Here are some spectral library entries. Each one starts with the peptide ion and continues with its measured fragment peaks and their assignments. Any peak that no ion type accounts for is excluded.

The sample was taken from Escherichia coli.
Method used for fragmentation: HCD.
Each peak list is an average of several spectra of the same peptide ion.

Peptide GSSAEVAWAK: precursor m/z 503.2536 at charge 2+
{102.056, 18} <immonium E>
{117.066, 26} <a2>
{129.103, 100} <y1-H2O>
{130.087, 48} <y1-NH3>
{145.061, 32} <b2>
{147.113, 98} <y1>
{159.092, 31} <immonium W>
{201.124, 21} <y2-NH3>
{214.083, 49} <b3-H2O>
{218.150, 56} <y2>
{270.109, 23} <internal SAE-H2O>
{285.120, 14} <b4-H2O>
{288.119, 16} <internal SAE>
{404.230, 47} <y3>
{422.222, 14} <y8-H2O²⁺>
{475.267, 62} <y4>
{574.336, 72} <y5>
{685.366, 19} <y6-H2O>
{703.378, 74} <y6>
{774.416, 39} <y7>
{861.449, 26} <y8>
Confidence: 0.99

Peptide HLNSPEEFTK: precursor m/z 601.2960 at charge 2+
{120.081, 29} <immonium F>
{129.103, 53} <y1-H2O>
{130.086, 26} <y1-NH3>
{147.113, 47} <y1>
{200.140, 4} <internal LN-CO>
{223.155, 100} <a2>
{227.103, 8} <internal PE>
{228.134, 8} <internal LN>
{230.150, 6} <y2-H2O>
{248.161, 28} <y2>
{251.150, 84} <b2>
{347.183, 23} <b3-H2O>
{356.146, 14} <internal PEE>
{365.193, 5} <b3>
{395.229, 20} <y3>
{434.219, 5} <b4-H2O>
{452.225, 12} <b4>
{503.213, 6} <internal PEEF>
{524.270, 10} <y4>
{592.293, 6} <precursor-H2O²⁺>
{592.792, 8} <precursor-H2O²⁺ 13C>
{678.325, 10} <b6>
{750.366, 30} <y6>
{807.364, 25} <b7>
{837.398, 17} <y7>
{926.442, 5} <a8>
{933.435, 5} <y8-H2O>
{934.422, 7} <y8-NH3>
{951.442, 57} <y8>
{954.438, 8} <b8>
{1064.527, 28} <y9>
Confidence: 0.99

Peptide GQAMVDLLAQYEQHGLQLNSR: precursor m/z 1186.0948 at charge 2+
{257.124, 48} <b3>
{376.192, 25} <y3>
{470.198, 25} <b5-NH3>
{617.336, 25} <y5>
{787.444, 59} <y7>
{885.456, 32} <y15²⁺>
{907.448, 28} <y8-NH3>
{924.505, 58} <y8>
{1052.551, 38} <y9>
{1177.590, 36} <precursor-NH3²⁺>
{1181.588, 40} <y10>
{1344.682, 54} <y11>
{1455.705, 23} <y12-NH3>
{1472.731, 54} <y12>
{1543.767, 100} <y13>
{1656.845, 56} <y14>
{1884.950, 36} <y16>
Confidence: 0.98

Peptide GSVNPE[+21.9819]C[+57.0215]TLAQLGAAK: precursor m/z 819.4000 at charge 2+
{101.071, 21} <immonium Q>
{129.102, 59} <y1-H2O>
{130.087, 39} <y1-NH3>
{145.061, 14} <b2>
{147.113, 71} <y1>
{169.097, 20} <internal SV-H2O>
{171.113, 13} <internal LG>
{187.108, 10} <internal SV>
{187.145, 10} <internal TL-CO>
{197.128, 10} <internal TL-H2O>
{200.139, 13} <y2-H2O>
{201.124, 12} <y2-NH3>
{214.119, 26} <internal VN>
{215.139, 14} <internal TL>
{218.150, 58} <y2>
{226.119, 72} <b3-H2O>
{244.129, 18} <b3>
{289.187, 18} <y3>
{346.209, 32} <y4>
{358.172, 9} <b4>
{459.294, 12} <y5>
{640.818, 19} <y12²⁺>
{867.328, 10} <b8>
{1023.456, 13} <a10>
{1051.449, 19} <b10>
{1151.515, 22} <a11>
{1179.511, 25} <b11>
{1183.576, 22} <y11>
{1280.629, 100} <y12>
{1321.622, 11} <a13>
{1349.624, 11} <b13>
{1394.671, 24} <y13>
Confidence: 0.99

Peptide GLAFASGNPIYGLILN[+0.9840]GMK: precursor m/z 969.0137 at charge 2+
{136.076, 5} <immonium Y>
{143.118, 12} <a2>
{147.113, 8} <y1>
{171.113, 26} <b2>
{183.149, 13} <internal PI-CO>
{211.144, 9} <internal PI>
{242.150, 51} <b3>
{290.150, 5} <internal AFA>
{335.175, 17} <y3>
{361.224, 12} <a4>
{389.220, 9} <b4>
{431.229, 6} <internal PIYG>
{432.260, 16} <a5>
{450.202, 39} <y4>
{460.256, 8} <b5>
{529.277, 4} <b6-H2O>
{544.315, 10} <internal PIYGL>
{563.286, 33} <y5>
{657.399, 11} <internal PIYGLI>
{676.370, 22} <y6>
{700.344, 6} <b8-H2O>
{701.328, 10} <b8-NH3>
{718.352, 5} <b8>
{789.455, 7} <y7>
{846.476, 36} <y8>
{1009.532, 41} <y9>
{1122.614, 9} <y10>
{1219.672, 100} <y11>
{1333.719, 13} <y12>
{1390.741, 20} <y13>
{1477.772, 30} <y14>
{1548.810, 17} <y15>
Confidence: 0.99